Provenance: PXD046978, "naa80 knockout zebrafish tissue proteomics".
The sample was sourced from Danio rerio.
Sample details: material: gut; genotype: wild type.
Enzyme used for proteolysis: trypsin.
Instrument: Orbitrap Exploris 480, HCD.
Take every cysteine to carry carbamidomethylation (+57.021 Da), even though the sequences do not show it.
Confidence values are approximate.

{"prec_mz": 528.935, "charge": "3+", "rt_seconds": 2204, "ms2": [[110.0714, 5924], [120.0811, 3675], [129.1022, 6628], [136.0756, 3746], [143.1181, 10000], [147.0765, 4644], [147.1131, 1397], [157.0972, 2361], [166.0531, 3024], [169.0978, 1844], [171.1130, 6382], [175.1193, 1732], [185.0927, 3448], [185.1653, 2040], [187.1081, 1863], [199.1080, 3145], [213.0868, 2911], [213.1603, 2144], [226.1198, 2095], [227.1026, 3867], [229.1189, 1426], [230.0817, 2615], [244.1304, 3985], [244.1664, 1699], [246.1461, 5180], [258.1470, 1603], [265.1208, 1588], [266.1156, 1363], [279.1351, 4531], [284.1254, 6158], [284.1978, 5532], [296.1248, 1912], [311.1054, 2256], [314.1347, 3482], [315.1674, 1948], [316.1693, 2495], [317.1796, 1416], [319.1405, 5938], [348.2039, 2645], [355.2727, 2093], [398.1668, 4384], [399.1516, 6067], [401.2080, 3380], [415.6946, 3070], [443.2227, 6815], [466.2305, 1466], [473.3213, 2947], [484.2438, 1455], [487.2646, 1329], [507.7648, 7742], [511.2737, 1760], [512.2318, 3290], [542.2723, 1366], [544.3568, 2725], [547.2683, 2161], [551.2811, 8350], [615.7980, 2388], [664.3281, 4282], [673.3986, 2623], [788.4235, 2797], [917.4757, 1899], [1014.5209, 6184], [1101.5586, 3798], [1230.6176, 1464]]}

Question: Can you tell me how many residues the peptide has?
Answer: The peptide has 15 residues.

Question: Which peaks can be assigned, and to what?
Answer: 175.12 y1 +R, 473.32 y4 +GIK, 544.36 y5 +A, 673.40 y6 +E, 788.42 y7 +D, 917.48 y8 +E, 1014.52 y9 +P, 507.76 y9++, 1101.56 y10 +S, 551.28 y10++, 615.80 y11++ +E, 664.33 y12++ +P, 443.22 y12+++, 171.11 b2 +GL, 258.15 b3 +S, 484.24 b5 +PE, 542.27 y10-H2O++, 466.23 b5-H2O, 143.12 a2, 296.12 internal SPE-H2O, 314.13 internal SPE

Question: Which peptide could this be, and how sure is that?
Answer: GLSPESPEDEAGIKR
Probability correct: 99%
Alternative assignments: none found